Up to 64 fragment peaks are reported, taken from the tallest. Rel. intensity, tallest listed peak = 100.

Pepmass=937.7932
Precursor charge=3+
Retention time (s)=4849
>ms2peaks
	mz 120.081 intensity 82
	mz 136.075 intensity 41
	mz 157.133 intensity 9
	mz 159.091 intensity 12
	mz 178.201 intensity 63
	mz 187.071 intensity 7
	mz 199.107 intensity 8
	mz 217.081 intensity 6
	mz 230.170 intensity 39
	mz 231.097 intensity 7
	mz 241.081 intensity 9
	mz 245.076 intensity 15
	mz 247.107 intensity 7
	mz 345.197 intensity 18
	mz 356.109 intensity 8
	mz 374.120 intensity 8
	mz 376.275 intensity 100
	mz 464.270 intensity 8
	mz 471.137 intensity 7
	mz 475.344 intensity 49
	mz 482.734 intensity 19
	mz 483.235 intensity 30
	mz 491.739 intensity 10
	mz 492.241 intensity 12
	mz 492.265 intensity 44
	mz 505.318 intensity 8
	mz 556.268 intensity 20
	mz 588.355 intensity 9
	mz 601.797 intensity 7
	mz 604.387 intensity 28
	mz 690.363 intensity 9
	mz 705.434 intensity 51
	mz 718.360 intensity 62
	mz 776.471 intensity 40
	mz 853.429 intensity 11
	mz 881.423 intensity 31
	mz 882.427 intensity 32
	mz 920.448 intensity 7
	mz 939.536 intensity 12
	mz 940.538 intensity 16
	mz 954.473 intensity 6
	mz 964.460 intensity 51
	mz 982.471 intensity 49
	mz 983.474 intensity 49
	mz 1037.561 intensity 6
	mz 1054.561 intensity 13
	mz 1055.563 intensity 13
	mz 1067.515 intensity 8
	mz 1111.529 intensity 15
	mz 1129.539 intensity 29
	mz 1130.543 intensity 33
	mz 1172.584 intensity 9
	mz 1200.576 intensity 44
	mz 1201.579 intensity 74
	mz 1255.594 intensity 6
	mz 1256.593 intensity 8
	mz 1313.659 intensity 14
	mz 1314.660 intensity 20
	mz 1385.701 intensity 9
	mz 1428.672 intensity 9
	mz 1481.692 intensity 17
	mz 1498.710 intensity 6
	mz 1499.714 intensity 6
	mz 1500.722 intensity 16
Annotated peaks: [(376.275, "y1"), (120.081, "imm. F"), (718.360, "b4"), (705.434, "y4"), (964.460, "b6-H2O"), (475.344, "y2"), (983.474, "b6 13C"), (982.471, "b6"), (492.265, "b2"), (1200.576, "b8"), (136.075, "imm. Y"), (776.471, "y5"), (230.170, "intact tag"), (1130.543, "b7 13C"), (882.427, "b5 13C"), (881.423, "b5"), (1129.539, "b7"), (604.387, "y3"), (1314.660, "b9 13C"), (345.197, "b1"), (245.076, "int. DE"), (1111.529, "b7-H2O"), (1313.659, "b9"), (1055.563, "y7 13C"), (1054.561, "y7"), (939.536, "y6"), (853.429, "a5"), (690.363, "a4"), (1172.584, "a8"), (464.270, "a2"), (356.109, "int. DEE-H2O"), (374.120, "int. DEE"), (187.071, "int. AD"), (231.097, "int. TE"), (954.473, "a6"), (1499.714, "b11"), (1498.710, "y11"), (217.081, "int. DE-CO")]
Peptide call: (tmt)-DFPEYTFAIADEEDYATEVK(tmt)
Probability: 0.99
Theoretical neutral mass: 2810.3580 Da
Precursor mass error: -0.1 ppm
Protein match: Protein disulfide-isomerase A4 (Pdia4, P08003)
Protein positions: 437-456
Species: Mus musculus
Order taken from the database: P3-E4, A10-D11

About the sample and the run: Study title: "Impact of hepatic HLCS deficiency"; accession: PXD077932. The sample analysed here came from Mus musculus. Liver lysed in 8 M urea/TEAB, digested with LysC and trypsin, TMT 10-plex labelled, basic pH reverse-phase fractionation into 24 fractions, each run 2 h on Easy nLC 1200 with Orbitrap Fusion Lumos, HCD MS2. The peptides result from digestion with trypsin. Recorded with HCD fragmentation (instrument: Orbitrap Fusion Lumos).